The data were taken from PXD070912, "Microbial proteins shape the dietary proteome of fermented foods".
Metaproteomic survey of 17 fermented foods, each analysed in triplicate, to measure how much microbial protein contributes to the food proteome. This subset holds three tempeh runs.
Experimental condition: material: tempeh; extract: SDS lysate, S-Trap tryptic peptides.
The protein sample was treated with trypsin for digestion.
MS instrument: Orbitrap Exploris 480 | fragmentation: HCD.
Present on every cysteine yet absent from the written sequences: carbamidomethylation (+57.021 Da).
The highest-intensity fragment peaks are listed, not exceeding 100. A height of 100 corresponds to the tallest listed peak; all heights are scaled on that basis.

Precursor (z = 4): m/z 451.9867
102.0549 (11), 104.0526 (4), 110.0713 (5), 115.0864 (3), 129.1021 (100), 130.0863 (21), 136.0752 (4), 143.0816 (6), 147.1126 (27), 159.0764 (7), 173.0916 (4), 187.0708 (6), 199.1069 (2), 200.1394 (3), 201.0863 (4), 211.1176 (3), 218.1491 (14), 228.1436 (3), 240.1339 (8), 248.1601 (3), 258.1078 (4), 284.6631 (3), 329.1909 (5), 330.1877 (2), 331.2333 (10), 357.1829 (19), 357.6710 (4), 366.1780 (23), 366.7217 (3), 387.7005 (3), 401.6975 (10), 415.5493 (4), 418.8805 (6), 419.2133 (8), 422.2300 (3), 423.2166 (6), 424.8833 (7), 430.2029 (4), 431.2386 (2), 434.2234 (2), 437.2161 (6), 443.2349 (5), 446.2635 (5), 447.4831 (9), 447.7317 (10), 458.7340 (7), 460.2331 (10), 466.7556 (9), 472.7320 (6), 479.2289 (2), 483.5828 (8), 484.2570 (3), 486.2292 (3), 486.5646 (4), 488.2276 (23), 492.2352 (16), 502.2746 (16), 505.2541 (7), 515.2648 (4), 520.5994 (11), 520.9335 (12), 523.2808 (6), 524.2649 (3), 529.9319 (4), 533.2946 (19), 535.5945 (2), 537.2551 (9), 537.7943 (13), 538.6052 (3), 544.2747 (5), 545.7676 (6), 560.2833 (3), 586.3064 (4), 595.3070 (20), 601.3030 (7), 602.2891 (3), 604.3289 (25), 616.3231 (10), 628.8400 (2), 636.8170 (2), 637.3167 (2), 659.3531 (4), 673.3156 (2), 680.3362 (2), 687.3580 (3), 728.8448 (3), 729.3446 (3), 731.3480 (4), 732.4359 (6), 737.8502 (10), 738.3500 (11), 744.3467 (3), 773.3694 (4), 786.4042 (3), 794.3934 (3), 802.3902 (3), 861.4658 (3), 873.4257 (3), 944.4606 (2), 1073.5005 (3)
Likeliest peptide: AREMKDAAAEKASDIAK (firm)
Chemical formula: C74H129N23O27S
Theoretical neutral mass: 1803.9149 Da
Precursor mass error: +1.5 ppm
Explained intensity: 77%
Bond coverage: 16 of 16
Neutral mass: 1803.918 Da
Fragment ions: 102.0549 Imm-E; 104.0526 Imm-M; 115.0864 int(AA-28); 129.1021 y1-18; 130.0863 y1-17; 143.0816 int(AA); 147.1126 y1; 159.0764 int(AS); 173.0916 int(AE-28); 187.0708 int(DA); 200.1394 y2-18; 201.0863 int(AE); 211.1176 b2-17; 218.1491 y2; 228.1436 b2; 258.1078 int(DAA); 329.1909 a3; 331.2333 y3; 357.1829 b3; 366.1780 b6^2; 401.6975 b7^2; 422.2300 y8-18^2; 424.8833 b12^3; 431.2386 y8^2; 434.2234 y16^4; 437.2161 b8^2; 446.2635 y4; 447.4831 precursor-18^4; 447.7317 precursor-17^4; 460.2331 a4; 466.7556 y9^2; 472.7320 b9^2; 483.5828 y14^3; 488.2276 b4; 492.2352 b14^3; 502.2746 y10^2; 529.9319 b15^3; 533.2946 y5; 537.2551 b10^2; 537.7943 y11^2; 586.3064 y12-18^2; 595.3070 y12^2; 601.3030 b11^2; 604.3289 y6; 616.3231 b5; 636.8170 b12^2; 637.3167 b12^2 isotope; 659.3531 y13^2; 680.3362 b13^2; 728.8448 b14-18^2; 729.3446 b14-17^2; 731.3480 b6; 737.8502 b14^2; 738.3500 b14^2 isotope; 794.3934 b15^2; 802.3902 b7; 861.4658 y8; 873.4257 b8; 944.4606 b9; 1073.5005 b10